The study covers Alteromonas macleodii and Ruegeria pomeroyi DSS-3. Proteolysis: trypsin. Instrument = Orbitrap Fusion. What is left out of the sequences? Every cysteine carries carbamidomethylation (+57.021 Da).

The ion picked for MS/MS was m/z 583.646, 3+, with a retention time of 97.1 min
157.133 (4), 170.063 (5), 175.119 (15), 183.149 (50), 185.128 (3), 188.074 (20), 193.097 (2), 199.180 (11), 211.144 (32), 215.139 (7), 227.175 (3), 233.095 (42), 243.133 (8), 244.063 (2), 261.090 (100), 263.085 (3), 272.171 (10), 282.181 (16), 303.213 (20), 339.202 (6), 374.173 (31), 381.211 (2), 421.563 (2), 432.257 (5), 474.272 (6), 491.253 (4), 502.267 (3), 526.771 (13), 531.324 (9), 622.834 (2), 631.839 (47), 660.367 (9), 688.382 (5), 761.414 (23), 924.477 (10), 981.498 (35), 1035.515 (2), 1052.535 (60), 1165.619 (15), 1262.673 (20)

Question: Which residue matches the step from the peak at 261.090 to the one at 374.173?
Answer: The residue matching the gap of 113.083 is leucine or isoleucine (L/I), residue mass 113.084.

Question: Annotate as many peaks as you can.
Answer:
- 175.119: y1 +R
- 303.213: y2 +K
- 432.257: y3 +E
- 531.324: y4 +V
- 660.367: y5 +E
- 761.414: y6 +T
- 381.211: y6++
- 924.477: y7 +Y
- 981.498: y8 +G
- 491.253: y8++
- 1052.535: y9 +A
- 526.771: y9++
- 1165.619: y10 +L
- 1262.673: y11 +P
- 631.839: y11++
- 688.382: y12++ +I
- 261.090: b2 +ME
- 374.173: b3 +I
- 1035.515: y9-NH3
- 622.834: y11-H2O++
- 233.095: a2
- 157.133: internal-LA-CO
- 183.149: internal-IP-CO
- 185.128: internal-LA
- 199.180: internal-II-CO
- 211.144: internal-IP
- 215.139: internal-EI-CO
- 227.175: internal-II
- 243.133: internal-EI
- 282.181: internal-PLA
- 339.202: internal-PLAG
- 502.267: internal-PLAGY

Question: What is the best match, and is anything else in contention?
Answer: MEIIPLAGYTEVEKR
Assignment confidence: 0.99

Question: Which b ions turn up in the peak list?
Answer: b2 and b3.

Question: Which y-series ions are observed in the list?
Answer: y1, y2, y3, y4, y5, y6, y7, y8, y9, y10, y11 and y12.